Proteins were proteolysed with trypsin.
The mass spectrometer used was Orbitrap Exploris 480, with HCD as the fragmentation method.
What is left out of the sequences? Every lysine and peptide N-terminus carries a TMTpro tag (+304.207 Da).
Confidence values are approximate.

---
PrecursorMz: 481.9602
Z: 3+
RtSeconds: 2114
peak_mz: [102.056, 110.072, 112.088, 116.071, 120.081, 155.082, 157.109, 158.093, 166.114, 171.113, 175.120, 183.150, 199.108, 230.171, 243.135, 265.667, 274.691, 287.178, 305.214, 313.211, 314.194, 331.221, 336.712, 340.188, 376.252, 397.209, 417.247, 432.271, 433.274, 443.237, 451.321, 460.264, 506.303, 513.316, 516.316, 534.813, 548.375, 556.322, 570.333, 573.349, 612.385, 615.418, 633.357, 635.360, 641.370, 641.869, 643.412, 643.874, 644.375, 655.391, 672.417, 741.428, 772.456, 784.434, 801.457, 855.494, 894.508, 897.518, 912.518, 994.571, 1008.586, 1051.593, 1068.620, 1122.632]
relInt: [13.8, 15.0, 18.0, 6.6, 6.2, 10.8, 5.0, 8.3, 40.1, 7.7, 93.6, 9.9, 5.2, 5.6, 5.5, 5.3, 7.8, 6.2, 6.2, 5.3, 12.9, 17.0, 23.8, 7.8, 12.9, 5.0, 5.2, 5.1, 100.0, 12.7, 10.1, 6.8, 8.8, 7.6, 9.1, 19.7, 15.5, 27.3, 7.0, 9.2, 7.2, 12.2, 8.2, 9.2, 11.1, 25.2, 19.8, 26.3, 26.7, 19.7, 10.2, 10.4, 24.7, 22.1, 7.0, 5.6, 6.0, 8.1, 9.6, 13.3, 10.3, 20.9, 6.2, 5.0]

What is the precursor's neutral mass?
It comes to 1442.859 Da, via (m/z − 1.00728) × 3.

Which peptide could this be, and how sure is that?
{"AGPLEVLERR": "secure, 99%"}

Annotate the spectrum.
102.056 -> immonium E, 112.088 -> immonium R-17, 155.082 -> GP internal, 157.109 -> y1-18, 158.093 -> y1-17, 166.114 -> y2^2, 175.120 -> y1, 243.135 -> LE internal, 287.178 -> y4^2, 305.214 -> whole tag, 313.211 -> y2-18, 314.194 -> y2-17, 331.221 -> y2, 336.712 -> y5^2, 340.188 -> PLE internal, 376.252 -> b1, 397.209 -> GPLE internal, 433.274 -> b2, 443.237 -> y3-17, 460.264 -> y3, 506.303 -> y8^2, 534.813 -> y9^2, 556.322 -> y4-17, 573.349 -> y4, 615.418 -> a4, 643.412 -> b4, 655.391 -> y5-17, 672.417 -> y5, 772.456 -> b5, 784.434 -> y6-17, 801.457 -> y6, 897.518 -> y7-17, 994.571 -> y8-17, 1051.593 -> y9-17, 1068.620 -> y9

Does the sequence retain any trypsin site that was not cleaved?
Yes, 1: after R9.